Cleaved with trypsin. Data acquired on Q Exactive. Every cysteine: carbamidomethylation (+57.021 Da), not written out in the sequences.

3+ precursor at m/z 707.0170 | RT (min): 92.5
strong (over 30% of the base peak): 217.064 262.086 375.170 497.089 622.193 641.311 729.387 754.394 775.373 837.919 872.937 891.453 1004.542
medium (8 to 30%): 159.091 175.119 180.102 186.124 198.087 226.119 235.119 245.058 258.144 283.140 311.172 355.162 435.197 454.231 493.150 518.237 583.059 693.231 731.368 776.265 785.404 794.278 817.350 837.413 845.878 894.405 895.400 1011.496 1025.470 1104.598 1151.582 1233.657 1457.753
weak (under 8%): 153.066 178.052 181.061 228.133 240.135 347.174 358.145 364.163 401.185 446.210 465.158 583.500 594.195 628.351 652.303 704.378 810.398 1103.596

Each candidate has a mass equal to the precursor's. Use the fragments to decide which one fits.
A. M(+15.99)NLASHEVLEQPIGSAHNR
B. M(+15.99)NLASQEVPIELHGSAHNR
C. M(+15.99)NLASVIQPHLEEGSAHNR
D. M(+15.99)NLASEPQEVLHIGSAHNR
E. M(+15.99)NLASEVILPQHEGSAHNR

Candidate D. For the b and y ions, the match counts are 9 for A, 8 for B, 7 for C, 13 for D and 10 for E.

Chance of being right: 0.99
Annotated peaks: 175.119 (y1); 198.087 (b2-CH4SO); 226.119 (int PQ); 228.133 (int NL); 240.135 (int IGS-H2O); 245.058 (b2-NH3); 258.144 (int IGS); 262.086 (b2); 311.172 (b3-CH4SO); 347.174 (a3); 355.162 (int EPQ); 358.145 (b3-NH3); 375.170 (b3); 446.210 (b4); 454.231 (int PQEV); 641.311 (y6); 729.387 (y13^2+); 731.368 (b13-NH3^2+); 754.394 (y7); 785.404 (y14-NH3^2+); 837.413 (y15^2+); 837.919 (y15^2+ isotope); 872.937 (y16^2+); 891.453 (y8); 1004.542 (y9); 1103.596 (y10); 1457.753 (y13)